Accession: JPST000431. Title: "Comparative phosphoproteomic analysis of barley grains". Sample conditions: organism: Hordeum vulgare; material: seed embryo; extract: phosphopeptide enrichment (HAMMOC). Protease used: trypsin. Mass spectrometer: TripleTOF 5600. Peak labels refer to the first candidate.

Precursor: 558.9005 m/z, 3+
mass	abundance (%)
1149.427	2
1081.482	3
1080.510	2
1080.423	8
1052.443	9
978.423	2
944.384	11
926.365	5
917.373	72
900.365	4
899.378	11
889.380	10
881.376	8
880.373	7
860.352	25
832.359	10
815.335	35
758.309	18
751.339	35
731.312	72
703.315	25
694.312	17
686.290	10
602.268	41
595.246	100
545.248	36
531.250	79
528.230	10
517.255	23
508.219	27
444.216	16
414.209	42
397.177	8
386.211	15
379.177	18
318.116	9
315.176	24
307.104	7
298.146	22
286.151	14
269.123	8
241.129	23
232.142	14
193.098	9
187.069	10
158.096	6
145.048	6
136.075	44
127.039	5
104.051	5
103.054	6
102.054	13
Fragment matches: 102.054: immonium E, 104.051: immonium M, 136.075: immonium Y, 158.096: y1-NH3, 187.069: internal-GE, 232.142: y2, 269.123: b2-NH3, 286.151: b2, 315.176: y3-CH4SO, 379.177: y3, 386.211: a3, 397.177: b3-NH3, 414.209: b3, 444.216: y4-CH4SO, 508.219: y4, 517.255: a4, 528.230: b4-NH3, 531.250: y5-CH4SO, 545.248: b4, 595.246: y5, 602.268: b5, 694.312: y6-CH4SO, 703.315: a6, 731.312: b6, 751.339: y7-CH4SO, 758.309: y6, 815.335: y7, 832.359: a7, 860.352: b7, 880.373: y8-CH4SO, 889.380: a8, 899.378: b8-H2O, 900.365: b8-NH3, 917.373: b8, 926.365: y8-H2O, 944.384: y8, 1052.443: a9, 1080.423: b9
Call: REQMGEEGYSEM(+15.99)GR
Chance of being right: 0.99
Modified residues: oxidation on M12
Molecular formula: C65H103N21O27S2
Calculated mass: 1673.6774 Da
Bonds covered: 11 of 13
Precursor neutral mass: 1673.680 Da